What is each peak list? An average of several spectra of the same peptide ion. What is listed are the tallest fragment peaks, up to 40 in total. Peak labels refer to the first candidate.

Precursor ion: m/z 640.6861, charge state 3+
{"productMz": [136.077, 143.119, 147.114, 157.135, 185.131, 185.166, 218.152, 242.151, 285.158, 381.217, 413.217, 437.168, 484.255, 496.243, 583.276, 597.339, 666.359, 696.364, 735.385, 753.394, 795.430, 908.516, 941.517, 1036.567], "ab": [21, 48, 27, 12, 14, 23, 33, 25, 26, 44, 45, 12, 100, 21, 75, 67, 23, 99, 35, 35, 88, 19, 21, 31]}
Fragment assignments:
- 136.077: immonium Y
- 143.119: a(1)
- 147.114: y(1)
- 157.135: internal-AL-CO
- 185.131: internal-AL
- 218.152: y(2)
- 242.151: internal-IGA
- 285.158: b(2)
- 381.217: y(3)
- 413.217: b(3)
- 437.168: internal-SDYA
- 484.255: b(4)
- 496.243: y(4)
- 583.276: y(5)
- 597.339: b(5)
- 666.359: b(6)-H2O
- 696.364: y(6)
- 753.394: b(7)-H2O
- 795.430: y(7)
- 908.516: y(8)
- 941.517: b(9)
- 1036.567: y(10)
First choice: (+57.02)-INQALSSIGALVLSDYAK (0.99)
Modifications: carbamidomethylation on the N-terminus | Chemical formula: C85H142N22O28 | Monoisotopic mass: 1919.0364 Da | Intensity explained: 94% | Cleavages seen: 14 of 17 | From protein: Bifunctional protein HldE (hldE, P76658) | Species: Escherichia coli

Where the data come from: Derived from Escherichia coli. Fragmentation = HCD.